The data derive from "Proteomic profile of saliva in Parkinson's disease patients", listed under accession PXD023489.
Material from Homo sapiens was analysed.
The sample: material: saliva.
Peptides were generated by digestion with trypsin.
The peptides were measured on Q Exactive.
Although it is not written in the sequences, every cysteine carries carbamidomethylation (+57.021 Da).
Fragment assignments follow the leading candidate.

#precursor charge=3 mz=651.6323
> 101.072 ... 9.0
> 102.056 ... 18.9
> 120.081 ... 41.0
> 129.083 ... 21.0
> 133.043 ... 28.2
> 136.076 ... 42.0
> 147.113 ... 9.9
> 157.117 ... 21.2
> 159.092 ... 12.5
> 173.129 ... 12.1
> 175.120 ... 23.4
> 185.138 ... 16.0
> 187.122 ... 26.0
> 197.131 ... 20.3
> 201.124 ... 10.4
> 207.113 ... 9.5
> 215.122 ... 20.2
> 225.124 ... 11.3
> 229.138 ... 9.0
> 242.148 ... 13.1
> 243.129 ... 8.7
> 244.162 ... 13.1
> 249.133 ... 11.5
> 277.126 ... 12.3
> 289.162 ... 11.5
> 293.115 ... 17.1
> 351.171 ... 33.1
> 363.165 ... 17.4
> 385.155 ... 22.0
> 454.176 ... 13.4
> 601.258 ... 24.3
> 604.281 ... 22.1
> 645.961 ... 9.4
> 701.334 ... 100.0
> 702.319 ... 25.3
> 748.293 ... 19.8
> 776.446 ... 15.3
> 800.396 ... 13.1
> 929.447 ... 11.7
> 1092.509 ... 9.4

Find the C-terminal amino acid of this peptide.
R, arginine.

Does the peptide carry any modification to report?
Yes, the peptide bears cyclisation to pyroglutamate on the N-terminus.

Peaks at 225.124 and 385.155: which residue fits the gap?
Here the gap is 160.031, a match for cysteine (C) with carbamidomethylation with its residue mass of 160.031.

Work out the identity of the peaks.
Imm-Q (101.072); Imm-E (102.056); Imm-F (120.081); Imm-C(cam) (133.043); Imm-Y (136.076); Imm-W (159.092); y1 (175.120); a2 (197.131); b2-H2O (207.113); b2 (225.124); y2 (289.162); int. YE (293.115); y5 2+ (351.171); b3 (385.155); b4-H2O (454.176); y4 (604.281); parent-NH3 3+ (645.961); y5 (701.334); b6 (748.293); y6 (800.396); y7 (929.447); y8 (1092.509)

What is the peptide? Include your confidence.
[Gln->pyro-Glu]-QLCSFEIYEVPWENR
Estimated probability: 99%

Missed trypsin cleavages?
The peptide contains none.

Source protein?
Cystatin-SN (CST1, P01037), residues 116 to 130.

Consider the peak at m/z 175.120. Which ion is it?
mz=175.120; ion=y1; description=the last residue (R), charge 1+

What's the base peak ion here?
The peak at m/z 701.334 comes from y5, that is, the last 5 residues (PWENR), charge 1+.